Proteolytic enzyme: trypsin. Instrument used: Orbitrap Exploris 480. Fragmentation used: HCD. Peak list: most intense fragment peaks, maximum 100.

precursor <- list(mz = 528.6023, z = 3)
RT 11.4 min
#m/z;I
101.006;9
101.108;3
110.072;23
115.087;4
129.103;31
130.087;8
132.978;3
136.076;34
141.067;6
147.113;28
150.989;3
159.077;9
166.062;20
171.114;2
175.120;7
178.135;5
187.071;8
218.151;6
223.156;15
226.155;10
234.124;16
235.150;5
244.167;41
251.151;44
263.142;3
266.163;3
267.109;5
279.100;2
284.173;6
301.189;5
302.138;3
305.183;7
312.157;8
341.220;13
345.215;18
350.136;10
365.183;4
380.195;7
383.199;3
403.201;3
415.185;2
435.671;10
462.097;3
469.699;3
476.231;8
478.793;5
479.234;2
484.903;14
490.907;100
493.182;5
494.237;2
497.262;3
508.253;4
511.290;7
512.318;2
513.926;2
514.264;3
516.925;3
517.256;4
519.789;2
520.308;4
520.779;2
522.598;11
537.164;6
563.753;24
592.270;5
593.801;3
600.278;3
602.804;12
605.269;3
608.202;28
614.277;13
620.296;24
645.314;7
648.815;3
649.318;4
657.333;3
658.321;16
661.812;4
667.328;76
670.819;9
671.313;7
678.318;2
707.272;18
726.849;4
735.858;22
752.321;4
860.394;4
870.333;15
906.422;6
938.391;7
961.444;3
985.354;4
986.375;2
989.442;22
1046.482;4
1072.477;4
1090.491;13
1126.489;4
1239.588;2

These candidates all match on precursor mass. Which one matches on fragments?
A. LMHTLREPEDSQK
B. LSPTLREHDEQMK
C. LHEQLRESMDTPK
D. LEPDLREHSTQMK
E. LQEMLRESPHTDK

Chosen: C (LHEQLRESMDTPK). Matched b and y fragment ions: 2 for A, 4 for B, 14 for C, 3 for D and 2 for E.

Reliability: 0.99
Ion assignments:
| m/z | ion |
|---|---|
| 101.108 | immonium K |
| 110.072 | immonium H |
| 129.103 | y1-18 |
| 130.087 | y1-17 |
| 147.113 | y1 |
| 223.156 | a2 |
| 226.155 | y2-18 |
| 244.167 | y2 |
| 251.151 | b2 |
| 345.215 | y3 |
| 380.195 | b3 |
| 490.907 | y12^3 |
| 497.262 | b8^2 |
| 508.253 | b4 |
| 522.598 | prec-18^3 |
| 593.801 | y10-18^2 |
| 602.804 | y10^2 |
| 620.296 | b10^2 |
| 658.321 | y11-18^2 |
| 661.812 | b11-18^2 |
| 667.328 | y11^2 |
| 670.819 | b11^2 |
| 678.318 | y6 |
| 726.849 | y12-18^2 |
| 735.858 | y12^2 |
| 1239.588 | b10 |